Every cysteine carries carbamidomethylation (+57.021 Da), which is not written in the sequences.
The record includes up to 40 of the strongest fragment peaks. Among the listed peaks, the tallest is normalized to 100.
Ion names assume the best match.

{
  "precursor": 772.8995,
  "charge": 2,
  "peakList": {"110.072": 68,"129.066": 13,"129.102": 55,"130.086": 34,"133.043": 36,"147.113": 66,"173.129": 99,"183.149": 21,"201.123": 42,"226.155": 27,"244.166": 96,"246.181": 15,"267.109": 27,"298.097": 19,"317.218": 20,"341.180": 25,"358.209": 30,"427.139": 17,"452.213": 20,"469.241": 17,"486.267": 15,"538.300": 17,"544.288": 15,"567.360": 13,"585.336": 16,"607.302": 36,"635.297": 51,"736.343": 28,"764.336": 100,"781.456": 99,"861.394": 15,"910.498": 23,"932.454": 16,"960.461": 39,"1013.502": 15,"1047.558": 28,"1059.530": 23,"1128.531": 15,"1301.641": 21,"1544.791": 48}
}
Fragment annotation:
147.113: y1 +K
244.166: y2 +P
358.209: y3 +N
486.267: y4 +Q
585.336: y5 +V
781.456: y7 +PV
910.498: y8 +E
1047.558: y9 +H
635.297: b5
764.336: b6 +E
861.394: b7 +P
960.461: b8 +V
1059.530: b9 +V
1301.641: b11 +QN
129.102: y1-18
130.086: y1-17
226.155: y2-18
341.180: y3-17
469.241: y4-17
607.302: a5
736.343: a6
1544.791: precursor
267.109: internal HE
298.097: internal CH
427.139: internal CHE
538.300: internal PVVQN
110.072: immonium H
133.043: immonium C(cam)
Ranking:
1. [Gln->pyro-Glu]-QLLCHEPVVQNPK, 99%
Elemental formula: C68H109N19O20S; Calculated monoisotopic mass: 1543.7817 Da; Mass error: +1.8 ppm; Bonds covered: 9 of 12; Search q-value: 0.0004; Precursor neutral mass: 1543.784 Da; Stretches of unproven order: Q1-C4

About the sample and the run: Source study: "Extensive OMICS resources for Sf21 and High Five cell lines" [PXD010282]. The study covers Spodoptera frugiperda and Trichoplusia ni. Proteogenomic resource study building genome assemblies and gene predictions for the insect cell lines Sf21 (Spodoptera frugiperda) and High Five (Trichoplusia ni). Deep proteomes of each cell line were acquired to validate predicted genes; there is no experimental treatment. Sample details: strain: Sf21; material: cells; extract: tryptic peptides, high pH reversed-phase prefractionated; method: MaxQuant Andromeda peak list, HCD FTMS. Proteolysis: trypsin. Processing: isotope clusters collapsed and converted to charge 1; other peaks left as measured.